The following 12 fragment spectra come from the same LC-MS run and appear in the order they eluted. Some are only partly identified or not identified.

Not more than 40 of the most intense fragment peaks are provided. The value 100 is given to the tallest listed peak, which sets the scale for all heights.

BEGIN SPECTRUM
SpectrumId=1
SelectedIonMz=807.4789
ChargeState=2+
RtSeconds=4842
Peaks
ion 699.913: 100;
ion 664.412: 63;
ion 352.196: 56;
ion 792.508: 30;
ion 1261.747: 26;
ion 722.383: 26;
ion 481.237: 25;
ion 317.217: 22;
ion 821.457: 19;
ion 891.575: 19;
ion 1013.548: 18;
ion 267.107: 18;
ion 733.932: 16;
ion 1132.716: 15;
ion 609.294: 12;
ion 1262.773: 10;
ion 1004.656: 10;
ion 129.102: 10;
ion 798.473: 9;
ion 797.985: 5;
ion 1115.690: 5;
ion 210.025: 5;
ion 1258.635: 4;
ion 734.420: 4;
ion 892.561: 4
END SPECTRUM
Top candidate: TLHEQLVKPLHGLK with an M+1 precursor
Est. probability: 99%
Runners-up: none
Modifications: none | Molecular formula: C74H125N21O19 | From protein: Bifunctional protein PutA (putA, Q88D80)
Matched peaks: y3 at 317.217, y6 at 664.412, y7 at 792.508, y8 at 891.575, y9 at 1004.656, y10 at 1132.716, y11 at 1261.747, y12^2 at 699.913, b3 at 352.196, b4 at 481.237, b5 at 609.294, b6 at 722.383, b7 at 821.457, b13^2 at 733.932, y1-H2O at 129.102, y10-NH3 at 1115.690, parent-NH3^2 at 798.473, int. HE at 267.107

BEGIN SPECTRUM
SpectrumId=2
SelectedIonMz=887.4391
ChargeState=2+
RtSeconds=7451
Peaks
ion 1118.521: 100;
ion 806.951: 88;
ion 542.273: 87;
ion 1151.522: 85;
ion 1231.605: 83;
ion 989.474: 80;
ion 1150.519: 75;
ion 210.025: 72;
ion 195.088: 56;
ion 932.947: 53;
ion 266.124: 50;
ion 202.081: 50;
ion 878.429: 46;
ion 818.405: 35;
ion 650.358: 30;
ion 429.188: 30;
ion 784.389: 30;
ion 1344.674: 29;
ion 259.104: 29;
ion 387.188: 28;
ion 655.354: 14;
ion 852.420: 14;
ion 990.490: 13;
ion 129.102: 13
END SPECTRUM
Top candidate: HGAYLIEHSDLAGFSR with an M+1 precursor
Est. probability: 99%
Runners-up: none
Modifications: none | Molecular formula: C79H117N23O24 | From protein: Exopolyphosphatase (ppx, Q88CG5)
Matched peaks: y6 at 650.358, y8 at 852.420, y9 at 989.474, y10 at 1118.521, y11 at 1231.605, y12 at 1344.674, y15^2 at 818.405, b2 at 195.088, b3 at 266.124, b4 at 429.188, b5 at 542.273, b6 at 655.354, b7 at 784.389, b9-H2O at 990.490, parent-NH3^2 at 878.429, int. SDLA at 387.188

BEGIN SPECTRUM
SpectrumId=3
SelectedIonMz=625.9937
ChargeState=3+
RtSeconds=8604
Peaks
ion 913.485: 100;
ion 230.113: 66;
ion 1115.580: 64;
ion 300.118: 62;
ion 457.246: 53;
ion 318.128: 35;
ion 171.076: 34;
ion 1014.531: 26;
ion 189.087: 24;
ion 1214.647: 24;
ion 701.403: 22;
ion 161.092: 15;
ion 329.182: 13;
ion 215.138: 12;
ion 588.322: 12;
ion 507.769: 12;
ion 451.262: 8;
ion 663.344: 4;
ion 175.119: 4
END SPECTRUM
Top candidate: TSEITQVTTPDLHLYR with an M+2 precursor
Est. probability: 99%
Runners-up: none
Modifications: none | Molecular formula: C82H132N22O28 | From protein: Lipopolysaccharide export system protein LptC (lptC, Q88P97)
Matched peaks: y1 at 175.119, y3 at 451.262, y4 at 588.322, y5 at 701.403, y7 at 913.485, y7^2 at 457.246, y8 at 1014.531, y8^2 at 507.769, y9 at 1115.580, y10 at 1214.647, b2 at 189.087, b3 at 318.128, y11-NH3^2 at 663.344, b2-H2O at 171.076, b3-H2O at 300.118, a2 at 161.092, int. IT at 215.138, int. TQ at 230.113, int. TQV at 329.182

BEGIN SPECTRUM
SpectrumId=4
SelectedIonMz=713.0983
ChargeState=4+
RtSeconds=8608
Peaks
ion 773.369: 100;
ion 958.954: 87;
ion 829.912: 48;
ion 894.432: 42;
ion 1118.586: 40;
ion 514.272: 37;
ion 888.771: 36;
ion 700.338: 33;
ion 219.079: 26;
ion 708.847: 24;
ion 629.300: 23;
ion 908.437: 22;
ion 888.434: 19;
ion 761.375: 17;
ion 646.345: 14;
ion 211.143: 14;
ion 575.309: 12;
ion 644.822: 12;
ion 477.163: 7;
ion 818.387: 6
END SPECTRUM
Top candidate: GQPLAYNKDNQEDKEPLFDAADTLR with an M+1 precursor
Est. probability: 85%
Runners-up: none
Modifications: none | Molecular formula: C123H190N34O44 | From protein: Argininosuccinate lyase (argH, P59618)
Matched peaks: y5 at 575.309, y6 at 646.345, y7 at 761.375, y8 at 908.437, y10 at 1118.586, y21^3 at 818.387, y23^3 at 888.434, y23^3+i at 888.771

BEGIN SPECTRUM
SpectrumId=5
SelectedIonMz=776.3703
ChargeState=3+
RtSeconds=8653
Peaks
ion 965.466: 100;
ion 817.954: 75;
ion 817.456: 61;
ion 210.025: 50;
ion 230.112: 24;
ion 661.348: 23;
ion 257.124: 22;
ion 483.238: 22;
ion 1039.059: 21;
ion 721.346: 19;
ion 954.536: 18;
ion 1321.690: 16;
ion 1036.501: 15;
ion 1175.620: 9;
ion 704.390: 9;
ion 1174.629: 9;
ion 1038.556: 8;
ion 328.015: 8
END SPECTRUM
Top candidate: GAQVSYN[Deamidated]GQAVDVAPFTSGETAR with an M+1 precursor
Est. probability: 55%
Runners-up: none
Matched peaks: y7 at 721.346, y9 at 965.466, y9^2 at 483.238, y10 at 1036.501, b3 at 257.124, y4-NH3^2 at 230.112

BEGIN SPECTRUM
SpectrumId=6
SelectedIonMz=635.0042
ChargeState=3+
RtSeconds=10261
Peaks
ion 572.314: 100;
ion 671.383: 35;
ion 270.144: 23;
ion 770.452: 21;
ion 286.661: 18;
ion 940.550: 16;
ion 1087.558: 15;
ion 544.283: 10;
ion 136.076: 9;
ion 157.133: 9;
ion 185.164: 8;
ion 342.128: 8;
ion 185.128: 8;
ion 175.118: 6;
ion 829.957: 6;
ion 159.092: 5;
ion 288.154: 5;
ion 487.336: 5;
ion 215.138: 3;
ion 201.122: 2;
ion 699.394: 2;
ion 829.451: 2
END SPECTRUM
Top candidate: STVFPEDSVGLVVPQTAR with an M+1 precursor
Est. probability: 90%
Runners-up: none
Modifications: none | Molecular formula: C84H136N22O28 | From protein: Homoserine O-succinyltransferase (metXS, Q88CT3)
Matched peaks: y1 at 175.118, y5 at 572.314, y5^2 at 286.661, y6 at 671.383, y7 at 770.452, y9 at 940.550, b3 at 288.154, b3-H2O at 270.144, int. TV at 201.122, int. PED at 342.128

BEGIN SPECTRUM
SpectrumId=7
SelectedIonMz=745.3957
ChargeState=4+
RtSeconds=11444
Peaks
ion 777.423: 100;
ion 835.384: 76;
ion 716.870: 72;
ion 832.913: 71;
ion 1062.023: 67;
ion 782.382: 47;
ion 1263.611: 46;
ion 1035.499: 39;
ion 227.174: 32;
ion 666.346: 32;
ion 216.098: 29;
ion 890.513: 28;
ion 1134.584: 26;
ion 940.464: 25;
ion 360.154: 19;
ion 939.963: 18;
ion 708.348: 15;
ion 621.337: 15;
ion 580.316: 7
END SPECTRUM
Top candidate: LLSGLLAGQPFDVTMTGDASLSKRPMNR with an M+3 precursor
Est. probability: 90%
Runners-up: none
Modifications: none | Molecular formula: C128H215N37O40S2 | From protein: 3-phosphoshikimate 1-carboxyvinyltransferase (aroA, Q88M05)
Matched peaks: y10^2 at 580.316, y12^2 at 666.346, y13^2 at 716.870, y14^2 at 782.382, y15^2 at 832.913, y17^2 at 939.963, y19^2 at 1062.023, y19^3 at 708.348, b2 at 227.174, int. PFD at 360.154, y17^2+i at 940.464

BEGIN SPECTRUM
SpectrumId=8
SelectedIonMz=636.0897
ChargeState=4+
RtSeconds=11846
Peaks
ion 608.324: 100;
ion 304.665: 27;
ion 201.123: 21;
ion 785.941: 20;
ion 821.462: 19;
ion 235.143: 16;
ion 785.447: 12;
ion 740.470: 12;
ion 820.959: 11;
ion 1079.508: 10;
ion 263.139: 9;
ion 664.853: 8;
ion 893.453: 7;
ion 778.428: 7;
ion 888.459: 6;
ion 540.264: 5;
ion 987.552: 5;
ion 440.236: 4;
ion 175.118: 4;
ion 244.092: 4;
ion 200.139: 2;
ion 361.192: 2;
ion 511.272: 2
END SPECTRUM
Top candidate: SILTVDKMVFVNLGEDGLPAAHGR with an M+2 precursor
Est. probability: 90%
Runners-up: none
Modifications: none | Molecular formula: C112H183N31O34S | From protein: Long-chain acyl-CoA thioester hydrolase family protein (PP_4975, Q88D52)
Matched peaks: y1 at 175.118, y4 at 440.236, y5 at 511.272, y6 at 608.324, y6^2 at 304.665, y8 at 778.428, y9 at 893.453, y11 at 1079.508, y11^2 at 540.264, b2 at 201.123, b9 at 987.552

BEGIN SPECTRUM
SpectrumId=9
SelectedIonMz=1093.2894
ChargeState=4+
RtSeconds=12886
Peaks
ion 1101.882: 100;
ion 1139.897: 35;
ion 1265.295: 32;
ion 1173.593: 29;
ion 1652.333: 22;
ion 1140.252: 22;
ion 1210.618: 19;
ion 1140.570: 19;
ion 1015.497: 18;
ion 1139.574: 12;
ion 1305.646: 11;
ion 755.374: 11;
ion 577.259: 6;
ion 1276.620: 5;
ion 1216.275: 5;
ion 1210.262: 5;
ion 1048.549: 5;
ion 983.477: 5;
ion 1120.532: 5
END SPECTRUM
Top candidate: LDANYFQTLPYLQNFNEGKGTHLETVVGVHVEPFGGYSK with an M+1 precursor
Est. probability: 20%
Runners-up: LDANYFQTLPYLQNFNEGKGTHLDTVIGVHVEPFGGYSK with an M+1 precursor 10%; LDANYFQTLPYLQN[Deamidated]FNEGKGTHLETVVGVHVEPFGGYSK 10%; LDANYFQTLPYLQNFN[Deamidated]EGKGTHLETVVGVHVEPFGGYSK 10%
Matched peaks for the first candidate: y7 at 755.374, y9 at 983.477, y10 at 1120.532, y12 at 1276.620, y30^2 at 1652.333, y30^3 at 1101.882, y31^3 at 1139.574, b5 at 577.259, y22-H2O^2 at 1140.570

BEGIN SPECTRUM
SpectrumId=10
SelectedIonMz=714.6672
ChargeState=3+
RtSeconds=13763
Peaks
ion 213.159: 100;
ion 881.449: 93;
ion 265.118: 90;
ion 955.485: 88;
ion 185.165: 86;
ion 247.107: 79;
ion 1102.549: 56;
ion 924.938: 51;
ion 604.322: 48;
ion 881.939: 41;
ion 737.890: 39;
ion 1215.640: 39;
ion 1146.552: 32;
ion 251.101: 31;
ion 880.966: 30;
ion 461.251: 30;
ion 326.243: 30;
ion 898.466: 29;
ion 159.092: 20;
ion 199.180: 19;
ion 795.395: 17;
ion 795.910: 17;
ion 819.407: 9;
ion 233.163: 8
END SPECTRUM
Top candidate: EYSGDDGIDEIKNMIGAWK with an M+1 precursor
Est. probability: 90%
Runners-up: none
Modifications: none | Molecular formula: C93H141N23O33S | From protein: ATP-dependent DNA helicase Rep (rep, Q88CB7)
Matched peaks: y4 at 461.251, y7 at 819.407, y13^2 at 737.890, y14^2 at 795.395, y17^2 at 924.938, a2 at 265.118, Imm-W at 159.092

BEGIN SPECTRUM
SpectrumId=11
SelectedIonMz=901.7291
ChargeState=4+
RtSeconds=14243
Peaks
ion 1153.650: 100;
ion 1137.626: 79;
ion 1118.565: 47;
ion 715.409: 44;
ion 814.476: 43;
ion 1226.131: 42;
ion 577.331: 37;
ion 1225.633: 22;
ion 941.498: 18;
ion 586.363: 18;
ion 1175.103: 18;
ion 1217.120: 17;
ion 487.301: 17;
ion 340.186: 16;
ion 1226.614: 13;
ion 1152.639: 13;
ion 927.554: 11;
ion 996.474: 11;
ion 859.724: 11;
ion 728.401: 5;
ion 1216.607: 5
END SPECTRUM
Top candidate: LLGAAHVDYLVPNRFEYGYGLTPEIVEVALQR with an M+1 precursor
Est. probability: 90%
Runners-up: none
Modifications: none | Molecular formula: C167H256N42O47 | From protein: Single-stranded-DNA-specific exonuclease RecJ (recJ, Q88MU1)
Matched peaks: y4 at 487.301, y5 at 586.363, y6 at 715.409, y7 at 814.476, y8 at 927.554, y10 at 1153.650, y10^2 at 577.331, y21^2 at 1226.131, b11 at 1152.639, b20^2 at 1118.565, b21^2 at 1175.103, b22^2 at 1225.633, b22-H2O^2 at 1216.607, b22-NH3^2 at 1217.120, int. PEI at 340.186

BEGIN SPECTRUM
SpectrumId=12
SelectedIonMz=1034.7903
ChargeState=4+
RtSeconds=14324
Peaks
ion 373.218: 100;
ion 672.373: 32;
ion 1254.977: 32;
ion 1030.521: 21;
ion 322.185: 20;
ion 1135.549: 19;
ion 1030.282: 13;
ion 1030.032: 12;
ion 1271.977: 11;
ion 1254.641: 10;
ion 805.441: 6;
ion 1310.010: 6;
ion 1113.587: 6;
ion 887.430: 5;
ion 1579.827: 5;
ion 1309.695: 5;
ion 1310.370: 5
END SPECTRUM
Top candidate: AHLTDSYVLLKDGEAWLFGSHITPLTTASTHVIADPTR with an M+2 precursor
Est. probability: 60%
Runners-up: none
Matched peaks: y3 at 373.218, y6 at 672.373, y15 at 1579.827, b3 at 322.185, b8 at 887.430, b10 at 1113.587, b18^2 at 1030.521, b35^3 at 1254.641, parent-NH3^4 at 1030.032, parent-NH3^4+i at 1030.282, b35^3+i at 1254.977

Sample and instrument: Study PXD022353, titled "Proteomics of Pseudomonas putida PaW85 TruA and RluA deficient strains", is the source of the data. The sample was prepared from Pseudomonas putida KT2440. Sample details: strain: PaW85 (KT2440 isogenic); material: whole cells; genotype: rluA deletion; medium: M9 glucose + casamino acids; time: mid-log phase. Digestion protease: trypsin. The experiment used LTQ Orbitrap XL as its mass spectrometer.